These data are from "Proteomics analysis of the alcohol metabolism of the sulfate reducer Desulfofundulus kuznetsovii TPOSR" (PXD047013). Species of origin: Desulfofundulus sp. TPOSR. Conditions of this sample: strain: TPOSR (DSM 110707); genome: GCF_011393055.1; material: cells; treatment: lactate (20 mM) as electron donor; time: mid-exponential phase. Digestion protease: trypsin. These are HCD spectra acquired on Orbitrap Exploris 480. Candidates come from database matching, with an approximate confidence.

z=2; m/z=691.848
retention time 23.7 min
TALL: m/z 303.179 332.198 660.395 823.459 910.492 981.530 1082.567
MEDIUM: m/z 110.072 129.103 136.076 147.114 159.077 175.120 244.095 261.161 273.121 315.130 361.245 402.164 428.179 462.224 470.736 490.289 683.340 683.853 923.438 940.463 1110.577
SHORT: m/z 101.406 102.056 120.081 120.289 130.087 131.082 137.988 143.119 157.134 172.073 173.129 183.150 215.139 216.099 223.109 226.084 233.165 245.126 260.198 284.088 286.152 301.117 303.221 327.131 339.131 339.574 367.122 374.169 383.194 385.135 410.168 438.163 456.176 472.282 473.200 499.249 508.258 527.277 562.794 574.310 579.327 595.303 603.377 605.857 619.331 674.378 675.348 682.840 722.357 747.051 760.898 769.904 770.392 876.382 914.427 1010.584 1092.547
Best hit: TGNEASYGIETLK [99%]
Modified residues: none; Formula: C59H95N15O23; Calculated mass: 1381.6725 Da; Explained intensity: 51%; Backbone bonds with an ion: 11 of 12; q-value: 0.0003; Termini: one end was not made by the enzyme; Order taken from the database: T1-G2
Assigned peaks:
* 147.114 = y1
* 260.198 = y2
* 361.245 = y3
* 490.289 = y4
* 603.377 = y5
* 660.395 = y6
* 823.459 = y7
* 910.492 = y8
* 981.530 = y9
* 1110.577 = y10
* 159.077 = b2
* 273.121 = b3
* 402.164 = b4
* 473.200 = b5
* 129.103 = y1-H2O
* 130.087 = y1-NH3
* 472.282 = y4-H2O
* 385.135 = b4-NH3
* 456.176 = b5-NH3
* 876.382 = b9-NH3
* 131.082 = a2
* 245.126 = a3
* 374.169 = a4
* 682.840 = precursor-H2O²⁺
* 683.340 = precursor-NH3²⁺
* 172.073 = GN internal
* 215.139 = TL internal
* 216.099 = NE-CO internal
* 226.084 = NE-H2O internal
* 244.095 = NE internal
* 301.117 = GNE internal
* 315.130 = NEA internal
* 102.056 = E immonium
* 136.076 = Y immonium